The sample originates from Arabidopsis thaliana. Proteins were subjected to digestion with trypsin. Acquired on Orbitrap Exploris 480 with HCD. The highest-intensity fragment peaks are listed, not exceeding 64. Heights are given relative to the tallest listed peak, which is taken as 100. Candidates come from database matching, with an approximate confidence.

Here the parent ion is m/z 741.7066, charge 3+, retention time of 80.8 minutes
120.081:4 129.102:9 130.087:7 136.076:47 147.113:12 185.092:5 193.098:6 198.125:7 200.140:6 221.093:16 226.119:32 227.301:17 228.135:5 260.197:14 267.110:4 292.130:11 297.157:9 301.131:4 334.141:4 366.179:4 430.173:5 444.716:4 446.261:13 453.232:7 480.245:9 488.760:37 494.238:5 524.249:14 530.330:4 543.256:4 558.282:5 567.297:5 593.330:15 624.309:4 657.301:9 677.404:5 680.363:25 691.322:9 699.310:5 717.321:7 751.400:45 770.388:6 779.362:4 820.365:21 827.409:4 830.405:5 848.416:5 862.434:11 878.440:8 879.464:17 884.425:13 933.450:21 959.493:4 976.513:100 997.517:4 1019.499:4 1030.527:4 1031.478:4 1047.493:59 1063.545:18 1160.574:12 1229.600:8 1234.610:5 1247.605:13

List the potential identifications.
{"YGAVYHEINISPQASFGELK": "almost certain"}

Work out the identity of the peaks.
147.113 y1 | 260.197 y2 | 446.261 y4 | 593.330 y5 | 680.363 y6 | 751.400 y7 | 879.464 y8 | 976.513 y9 | 488.760 y9²⁺ | 1063.545 y10 | 1030.527 y19²⁺ | 221.093 b2 | 292.130 b3 | 691.322 b6 | 820.365 b7 | 933.450 b8 | 1047.493 b9 | 524.249 b9²⁺ | 1160.574 b10 | 1247.605 b11 | 624.309 b11²⁺ | 129.102 y1-H2O | 130.087 y1-NH3 | 862.434 y8-NH3 | 959.493 y9-NH3 | 480.245 y9-NH3²⁺ | 1229.600 b11-H2O | 193.098 a2 | 1019.499 a9 | 185.092 SP internal | 198.125 PQ-CO internal | 200.140 IN-CO internal | 226.119 PQ internal | 228.135 IN internal | 267.110 HE internal | 297.157 PQA internal | 301.131 YH internal | 334.141 FGE internal | 430.173 YHE internal | 494.238 HEIN internal | 543.256 YHEI internal | 120.081 Imm-F | 136.076 Imm-Y

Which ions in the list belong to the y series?
y1, y2, y4, y5, y6, y7, y8, y9, y10 and y19.

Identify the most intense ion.
Identity of m/z 976.513: y9 - the last 9 residues (PQASFGELK), charge 1+.